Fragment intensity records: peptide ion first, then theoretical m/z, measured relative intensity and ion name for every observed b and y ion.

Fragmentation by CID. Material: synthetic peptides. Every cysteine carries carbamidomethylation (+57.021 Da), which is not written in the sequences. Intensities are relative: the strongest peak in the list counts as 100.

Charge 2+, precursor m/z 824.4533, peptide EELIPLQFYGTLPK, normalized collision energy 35
244.166[1] [y2+]
259.092[2] [b2+]
357.250[1] [y3+]
372.177[10] [b3+]
458.297[1] [y4+]
477.258[1] [y8++]
485.261[10] [b4+]
515.319[1] [y5+]
533.800[1] [y9++]
582.313[11] [b5+]
582.327[11] [y10++]
638.869[3] [y11++]
678.382[2] [y6+]
695.397[2] [b6+]
695.411[2] [y12++]
759.932[1] [y13++]
825.451[1] [y7+]
953.509[3] [y8+]
970.524[1] [b8+]
1066.593[1] [y9+]
1133.588[1] [b9+]
1163.646[100] [y10+]
1190.609[1] [b10+]
1276.730[4] [y11+]
1291.657[1] [b11+]
1389.814[1] [y12+]
1404.741[2] [b12+]
1501.794[1] [b13+]
1518.857[1] [y13+]

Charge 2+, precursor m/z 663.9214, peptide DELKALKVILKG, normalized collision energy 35
204.134[5] [y2+]
245.077[14] [b2+]
317.218[7] [y3+]
329.237[1] [y6++]
358.161[6] [b3+]
421.297[2] [y8++]
430.302[7] [y4+]
449.274[2] [b8++]
485.345[7] [y9++]
486.256[6] [b4+]
529.371[11] [y5+]
541.887[49] [y10++]
557.293[16] [b5+]
562.358[10] [b10++]
606.408[31] [y11++]
626.405[100] [b11++]
657.466[4] [y6+]
670.377[10] [b6+]
770.550[17] [y7+]
798.472[8] [b7+]
841.587[33] [y8+]
897.540[11] [b8+]
969.682[10] [y9+]
1010.624[26] [b9+]
1082.766[3] [y10+]
1123.708[42] [b10+]

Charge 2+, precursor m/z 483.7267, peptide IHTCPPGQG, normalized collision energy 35
204.098[2] [y2+]
251.150[2] [b2+]
261.119[1] [y3+]
305.144[1] [b5++]
352.198[4] [b3+]
353.671[2] [b6++]
358.172[5] [y4+]
382.181[4] [b7++]
427.185[1] [y8++]
446.211[100] [b8++]
455.225[34] [y5+]
512.229[35] [b4+]
609.281[6] [b5+]
615.255[3] [y6+]
706.334[2] [b6+]
716.303[2] [y7+]
763.356[8] [b7+]
853.362[1] [y8+]
891.414[1] [b8+]

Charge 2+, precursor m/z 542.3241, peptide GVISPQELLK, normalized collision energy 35
157.097[1] [b2+]
260.197[3] [y2+]
270.181[15] [b3+]
357.213[7] [b4+]
364.221[5] [y6++]
373.281[9] [y3+]
407.737[5] [y7++]
454.266[1] [b5+]
464.279[100] [y8++]
502.324[2] [y4+]
582.325[2] [b6+]
630.382[1] [y5+]
711.367[9] [b7+]
727.435[15] [y6+]
814.467[71] [y7+]
824.451[5] [b8+]
927.551[22] [y8+]
937.535[8] [b9+]